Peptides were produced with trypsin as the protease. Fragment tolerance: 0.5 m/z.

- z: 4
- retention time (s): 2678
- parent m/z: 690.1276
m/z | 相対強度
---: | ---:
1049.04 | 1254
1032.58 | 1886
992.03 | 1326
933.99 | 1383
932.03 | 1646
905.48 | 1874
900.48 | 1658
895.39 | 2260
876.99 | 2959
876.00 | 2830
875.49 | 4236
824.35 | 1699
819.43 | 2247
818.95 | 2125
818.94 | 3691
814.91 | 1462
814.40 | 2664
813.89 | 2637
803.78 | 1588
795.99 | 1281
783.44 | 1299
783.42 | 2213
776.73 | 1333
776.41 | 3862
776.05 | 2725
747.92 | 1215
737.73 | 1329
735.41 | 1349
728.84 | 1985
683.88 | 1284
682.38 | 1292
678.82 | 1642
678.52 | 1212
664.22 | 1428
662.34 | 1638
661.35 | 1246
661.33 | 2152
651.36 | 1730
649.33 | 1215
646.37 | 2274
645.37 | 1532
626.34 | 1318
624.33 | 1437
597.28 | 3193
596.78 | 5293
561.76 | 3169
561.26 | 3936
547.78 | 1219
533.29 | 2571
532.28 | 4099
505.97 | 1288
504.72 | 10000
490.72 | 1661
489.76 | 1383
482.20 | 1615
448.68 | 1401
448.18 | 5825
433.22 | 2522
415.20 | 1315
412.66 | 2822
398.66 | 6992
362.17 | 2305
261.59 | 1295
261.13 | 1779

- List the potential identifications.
  DGQTREHALLAYTLGVKQMIVATNK - near certain

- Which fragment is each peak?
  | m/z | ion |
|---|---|
| 261.13 | y2+ |
| 362.17 | y3+ |
| 412.66 | b7++ |
| 415.20 | y4-H2O+ |
| 433.22 | y4+ |
| 448.18 | b8++ |
| 504.72 | b9++ |
| 532.28 | y5+ |
| 561.26 | b10++ |
| 596.78 | b11++ |
| 645.37 | y6+ |
| 651.36 | y12++ |
| 678.82 | b12++ |
| 728.84 | b13++ |
| 776.41 | y7+ |
| 783.42 | y14++ |
| 813.89 | b15++ |
| 818.94 | y15++ |
| 824.35 | b7+ |
| 875.49 | y16++ |
| 895.39 | b8+ |
| 932.03 | y17++ |
| 1032.58 | y9+ |

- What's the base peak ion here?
  That peak, m/z 504.72, is b9++: the first 9 residues (DGQTREHAL), charge 2+.

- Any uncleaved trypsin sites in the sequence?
  2, C-terminal to R5 and K17.

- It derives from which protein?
  Elongation factor 1-alpha (TEF, P14963), residues 130 to 154 (not unique: other genes encoding it, 1).

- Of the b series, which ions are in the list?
  b7, b8, b9, b10, b11, b12, b13 and b15.